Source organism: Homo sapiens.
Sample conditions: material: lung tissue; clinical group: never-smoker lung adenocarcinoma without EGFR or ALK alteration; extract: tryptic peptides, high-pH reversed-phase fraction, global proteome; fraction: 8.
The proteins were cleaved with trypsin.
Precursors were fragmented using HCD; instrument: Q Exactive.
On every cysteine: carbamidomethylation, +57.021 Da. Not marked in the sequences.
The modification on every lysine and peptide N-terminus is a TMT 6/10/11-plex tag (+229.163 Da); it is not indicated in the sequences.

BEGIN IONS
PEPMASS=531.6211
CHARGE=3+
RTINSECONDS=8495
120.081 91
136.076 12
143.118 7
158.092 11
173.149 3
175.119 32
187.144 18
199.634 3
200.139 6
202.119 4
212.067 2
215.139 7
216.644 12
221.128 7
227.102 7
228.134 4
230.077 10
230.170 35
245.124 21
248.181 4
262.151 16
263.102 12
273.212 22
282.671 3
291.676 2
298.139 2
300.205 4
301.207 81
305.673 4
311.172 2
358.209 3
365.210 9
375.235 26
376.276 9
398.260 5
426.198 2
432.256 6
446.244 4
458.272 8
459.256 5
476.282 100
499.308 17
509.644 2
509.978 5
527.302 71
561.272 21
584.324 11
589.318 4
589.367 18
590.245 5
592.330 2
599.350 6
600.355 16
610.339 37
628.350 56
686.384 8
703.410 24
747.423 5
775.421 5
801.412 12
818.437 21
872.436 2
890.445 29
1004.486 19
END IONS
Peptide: APETFDNITISR [99%]
Monoisotopic mass: 1591.8409 Da; Error: +0.4 ppm; Bond coverage: 11 of 11; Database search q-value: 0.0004; Protein: Sodium-dependent phosphate transport protein 2B (SLC34A2, O95436); Protein's organism: Homo sapiens; Residues the ladder does not order: none
Peak identities:
120.081  imm. F
158.092  y1-NH3
175.119  y1
187.144  internal IT-CO
200.139  internal NI-CO
215.139  internal IT
227.102  internal PE
228.134  internal NI
230.077  internal DN
230.170  intact tag
245.124  y2-NH3
262.151  y2
263.102  internal FD
273.212  a1
301.207  b1
358.209  y3-NH3
375.235  y3
398.260  b2
458.272  y4-H2O
459.256  y4-NH3
476.282  y4
499.308  a3
527.302  b3
589.367  y5
590.245  internal PETFD
600.355  a4
610.339  b4-H2O
628.350  b4
686.384  y6-NH3
703.410  y6
747.423  a5
775.421  b5
801.412  y7-NH3
818.437  y7
872.436  b6-H2O
890.445  b6
1004.486  b7